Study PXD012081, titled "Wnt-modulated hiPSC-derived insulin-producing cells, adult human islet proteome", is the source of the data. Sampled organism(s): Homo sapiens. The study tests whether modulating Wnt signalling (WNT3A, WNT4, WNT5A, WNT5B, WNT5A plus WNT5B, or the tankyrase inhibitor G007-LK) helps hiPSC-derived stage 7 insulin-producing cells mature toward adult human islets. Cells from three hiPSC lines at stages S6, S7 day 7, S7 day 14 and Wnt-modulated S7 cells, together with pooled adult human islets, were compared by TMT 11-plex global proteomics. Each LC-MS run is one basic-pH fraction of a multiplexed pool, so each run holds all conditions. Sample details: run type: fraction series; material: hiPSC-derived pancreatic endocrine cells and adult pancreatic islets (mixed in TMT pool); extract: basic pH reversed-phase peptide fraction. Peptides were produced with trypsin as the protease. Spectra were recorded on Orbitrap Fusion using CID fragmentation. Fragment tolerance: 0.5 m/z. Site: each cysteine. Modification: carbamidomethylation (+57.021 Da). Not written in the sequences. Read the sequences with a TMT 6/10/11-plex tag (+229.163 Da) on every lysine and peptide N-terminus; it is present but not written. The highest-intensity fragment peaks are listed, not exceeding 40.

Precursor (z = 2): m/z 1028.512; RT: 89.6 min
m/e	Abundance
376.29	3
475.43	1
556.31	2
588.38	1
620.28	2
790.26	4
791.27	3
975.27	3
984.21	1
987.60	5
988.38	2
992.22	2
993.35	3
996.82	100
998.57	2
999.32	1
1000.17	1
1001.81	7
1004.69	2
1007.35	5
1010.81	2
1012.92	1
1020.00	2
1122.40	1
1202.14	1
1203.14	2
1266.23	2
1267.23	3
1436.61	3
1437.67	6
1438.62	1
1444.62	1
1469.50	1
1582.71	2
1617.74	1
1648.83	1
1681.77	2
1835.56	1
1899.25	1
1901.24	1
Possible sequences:
#1 DM(ox)QPSMESDMALVK, 90%
PTMs: oxidation on M2; Elemental formula: C80[13C]8H148N18[15N]2O29S3; Monoisotopic mass: 2055.0092 Da; Cleavages seen: 4 of 13; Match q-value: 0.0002; Taxon: Homo sapiens; Order not fixed by the main ion series: D1-Q3, P4-E7, S8-D9, M10-V13
Peak assignments:
y1+: 376.29
y5+: 790.26
y7-NH3+: 975.27
y7+: 992.22
b9+: 1266.23
y11+: 1436.61